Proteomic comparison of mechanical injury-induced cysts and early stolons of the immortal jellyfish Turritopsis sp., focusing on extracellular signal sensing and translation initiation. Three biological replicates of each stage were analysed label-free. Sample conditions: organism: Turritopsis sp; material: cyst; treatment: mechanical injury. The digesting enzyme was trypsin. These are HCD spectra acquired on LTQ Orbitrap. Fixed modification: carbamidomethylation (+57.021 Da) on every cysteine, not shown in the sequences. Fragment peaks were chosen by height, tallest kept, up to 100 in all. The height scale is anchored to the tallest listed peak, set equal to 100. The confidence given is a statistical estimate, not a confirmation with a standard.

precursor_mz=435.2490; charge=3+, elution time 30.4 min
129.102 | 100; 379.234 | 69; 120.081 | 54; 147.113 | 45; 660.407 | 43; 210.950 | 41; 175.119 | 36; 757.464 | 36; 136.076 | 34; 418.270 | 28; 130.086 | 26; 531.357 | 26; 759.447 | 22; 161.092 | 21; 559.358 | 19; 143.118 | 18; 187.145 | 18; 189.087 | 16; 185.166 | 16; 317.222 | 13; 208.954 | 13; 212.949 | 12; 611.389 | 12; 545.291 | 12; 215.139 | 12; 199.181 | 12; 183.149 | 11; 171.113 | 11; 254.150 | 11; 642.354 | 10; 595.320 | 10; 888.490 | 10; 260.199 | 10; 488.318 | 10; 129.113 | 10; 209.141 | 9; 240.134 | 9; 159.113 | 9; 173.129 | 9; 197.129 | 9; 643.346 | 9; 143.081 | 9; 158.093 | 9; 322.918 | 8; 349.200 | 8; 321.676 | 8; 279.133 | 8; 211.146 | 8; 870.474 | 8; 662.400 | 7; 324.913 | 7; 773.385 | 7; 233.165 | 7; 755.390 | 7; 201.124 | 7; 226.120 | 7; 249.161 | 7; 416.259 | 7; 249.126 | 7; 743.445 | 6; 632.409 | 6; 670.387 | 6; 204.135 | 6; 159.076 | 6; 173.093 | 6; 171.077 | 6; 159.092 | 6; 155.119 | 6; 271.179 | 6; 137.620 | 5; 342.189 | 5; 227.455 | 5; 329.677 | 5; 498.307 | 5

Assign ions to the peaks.
147.113,y1
260.199,y2
317.222,y3
159.113,y3++
418.270,y4
531.357,y5
662.400,y6
759.447,y7
888.490,y8
189.087,b2
545.291,b5
642.354,b6
321.676,b6++
773.385,b7
129.102,y1-H2O
130.086,y1-NH3
201.124,y4-NH3++
870.474,y8-H2O
171.077,b2-H2O
755.390,b7-H2O
161.092,a2
342.189,internal PML

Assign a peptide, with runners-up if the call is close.
TSVKEPMLTGIK
Posterior probability: 99%
Other possibilities: none

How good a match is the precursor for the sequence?
By calculation the m/z is 435.2479, which means an error of +2.6 ppm.

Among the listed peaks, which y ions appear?
y1, y2, y3, y4, y5, y6, y7 and y8.